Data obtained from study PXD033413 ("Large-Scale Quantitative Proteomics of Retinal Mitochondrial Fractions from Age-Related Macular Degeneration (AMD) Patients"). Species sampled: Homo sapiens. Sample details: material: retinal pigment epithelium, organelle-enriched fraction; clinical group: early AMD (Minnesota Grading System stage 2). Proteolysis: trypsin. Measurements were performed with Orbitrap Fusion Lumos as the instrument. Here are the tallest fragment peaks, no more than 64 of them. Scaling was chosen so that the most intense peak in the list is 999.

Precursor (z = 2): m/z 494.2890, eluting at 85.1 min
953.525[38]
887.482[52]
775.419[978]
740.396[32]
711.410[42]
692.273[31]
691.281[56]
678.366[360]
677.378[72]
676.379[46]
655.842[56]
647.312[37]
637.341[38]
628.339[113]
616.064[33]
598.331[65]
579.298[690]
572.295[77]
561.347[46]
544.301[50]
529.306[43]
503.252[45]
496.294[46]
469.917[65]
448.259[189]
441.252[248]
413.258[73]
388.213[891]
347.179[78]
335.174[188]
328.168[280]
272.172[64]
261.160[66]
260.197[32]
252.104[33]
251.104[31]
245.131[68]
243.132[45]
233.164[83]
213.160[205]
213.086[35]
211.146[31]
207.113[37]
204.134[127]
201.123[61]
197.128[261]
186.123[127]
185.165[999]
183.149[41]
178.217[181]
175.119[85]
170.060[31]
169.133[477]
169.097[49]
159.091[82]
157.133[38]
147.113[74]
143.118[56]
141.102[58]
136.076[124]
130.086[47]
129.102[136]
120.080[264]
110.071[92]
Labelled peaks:
* 129.102 = y1-H2O
* 130.086 = y1-NH3
* 147.113 = y1
* 169.133 = PV-CO internal
* 183.149 = IP-CO internal
* 185.165 = a2
* 186.123 = y2-H2O
* 197.128 = PV internal
* 204.134 = y2
* 211.146 = IP internal
* 213.160 = b2
* 245.131 = ML internal
* 328.168 = PVM internal
* 335.174 = y3
* 388.213 = y7^2
* 441.252 = IPVM internal
* 448.259 = y4
* 572.295 = PVMLM internal
* 579.298 = y5
* 678.366 = y6
* 775.419 = y7
Top hit: VIPVMLMGK
Assignment confidence: 0.99
PTMs: none; Mass error: -2.3 ppm; Intensity explained: 71%; Bond coverage: 7 of 8; Organism: Homo sapiens; Neutral mass: 986.563 Da